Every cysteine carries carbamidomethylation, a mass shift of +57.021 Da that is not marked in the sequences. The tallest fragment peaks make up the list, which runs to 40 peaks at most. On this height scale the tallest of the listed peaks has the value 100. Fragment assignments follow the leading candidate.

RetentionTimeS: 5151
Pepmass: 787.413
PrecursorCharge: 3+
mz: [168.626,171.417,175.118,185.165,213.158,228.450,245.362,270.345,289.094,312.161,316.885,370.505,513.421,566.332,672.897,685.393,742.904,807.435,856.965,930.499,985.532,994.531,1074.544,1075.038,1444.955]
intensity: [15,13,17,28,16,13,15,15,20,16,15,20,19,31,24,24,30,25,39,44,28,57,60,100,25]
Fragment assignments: {"175.12": "y1+", "185.17": "a2+", "213.16": "b2+", "685.39": "y11++", "742.90": "y12++", "807.44": "y13++", "856.97": "y14++", "930.50": "y15++", "985.53": "y16-H2O++", "994.53": "y16++", "1074.54": "y17++", "1075.04": "y17++ isotope"}
Best match: VICQFVEDIDRVVEIIEQR [90%]
Elemental formula: C103H170N28O33S
Monoisotopic mass: 2359.2206 Da
Explained intensity: 66%
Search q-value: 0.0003
Protein: RelA/SpoT domain protein (ANACAC_01887, B0ME92)
Species: Anaerostipes caccae
Residues whose order the peaks leave open: V1-I2, I9-Q18

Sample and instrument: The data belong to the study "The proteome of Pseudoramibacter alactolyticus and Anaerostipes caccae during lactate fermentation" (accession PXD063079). Species in the dataset: Anaerostipes caccae and Pseudoramibacter alactolyticus. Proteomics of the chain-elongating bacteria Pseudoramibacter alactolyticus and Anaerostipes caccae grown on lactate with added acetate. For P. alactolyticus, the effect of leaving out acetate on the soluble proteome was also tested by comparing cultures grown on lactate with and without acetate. Experimental condition: material: cells; time: mid-exponential phase. Digestion of the proteins employed trypsin. Which instrument and fragmentation? Q Exactive and HCD.